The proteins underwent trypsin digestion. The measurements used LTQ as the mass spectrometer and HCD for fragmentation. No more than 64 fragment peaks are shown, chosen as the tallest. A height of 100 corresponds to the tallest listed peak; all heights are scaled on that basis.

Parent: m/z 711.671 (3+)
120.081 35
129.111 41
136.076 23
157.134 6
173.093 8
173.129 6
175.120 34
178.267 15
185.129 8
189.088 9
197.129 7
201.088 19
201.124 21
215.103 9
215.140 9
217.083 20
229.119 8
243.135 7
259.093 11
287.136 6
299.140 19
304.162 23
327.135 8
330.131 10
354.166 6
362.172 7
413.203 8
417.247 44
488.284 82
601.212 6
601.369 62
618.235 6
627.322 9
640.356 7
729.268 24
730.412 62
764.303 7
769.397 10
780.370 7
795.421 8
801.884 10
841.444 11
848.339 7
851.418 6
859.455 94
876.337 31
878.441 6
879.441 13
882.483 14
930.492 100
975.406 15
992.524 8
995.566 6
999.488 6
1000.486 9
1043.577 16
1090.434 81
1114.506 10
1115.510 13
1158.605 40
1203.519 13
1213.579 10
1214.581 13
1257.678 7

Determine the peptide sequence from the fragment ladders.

Precursor m/z = 711.671, charge = 3+, neutral mass = 2131.991 Da.

y ions read from the C-terminal end; the starting point is water plus a proton (19.018):
y1 175.120: +156.102 = R
y2 304.162: +129.042 = E
y3 417.247: +113.085 = L/I
y4 488.284: +71.037 = A
y5 601.369: +113.085 = L/I
y6 730.412: +129.043 = E
y7 859.455: +129.043 = E
y8 930.492: +71.037 = A
y9 1043.577: +113.085 = L/I
y10 1158.605: +115.028 = D
y11 1257.678: +99.073 = V
Whole peptide (MH+) minus the last y ion: 875.32 = a stretch of undetermined residues

b series, reading in from the N-terminus, initial value a proton (1.007):
b2 327.135: +326.128 = perhaps Y + Y
b ion 601.212: +274.077 = a gap (could be C(+57.02) + N, in either order)
b ion 729.268: +128.056 = Q
b ion 876.337: +147.069 = F
b ion 975.406: +99.069 = V
b ion 1090.434: +115.028 = D
b ion 1203.519: +113.085 = L/I

The steps fix {326.128}{274.077}QFVDLAEELALER, where a mass stands for residues that they leave open. L stands for leucine or isoleucine, which have the same mass.

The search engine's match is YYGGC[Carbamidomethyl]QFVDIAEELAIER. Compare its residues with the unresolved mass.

YY weighs 326.127, for the gap of 326.128.
GGC[Carbamidomethyl] weighs 274.074, for the gap of 274.077.
Its calculated mass is 2131.988 Da, and the precursor gives 2131.991.

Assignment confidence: 0.99
Peak annotations:
F immonium 120.081
Y immonium 136.076
internal IA-CO 157.134
internal AE-CO 173.093
y1 175.120
internal IA 185.129
internal AE 201.088
internal DI-CO 201.124
internal VD 215.103
internal EL-CO 215.140
internal DI 229.119
internal EL 243.135
internal EE 259.093
y2-NH3 287.136
a2 299.140
y2 304.162
b2 327.135
internal AEE 330.131
internal FVD 362.172
y3 417.247
y4 488.284
b5 601.212
y5 601.369
b6 729.268
y6 730.412
y7-H2O 841.444
a7 848.339
y7 859.455
b7 876.337
y8 930.492
b8 975.406
y9 1043.577
b9 1090.434
y10 1158.605
b10 1203.519
y11 1257.678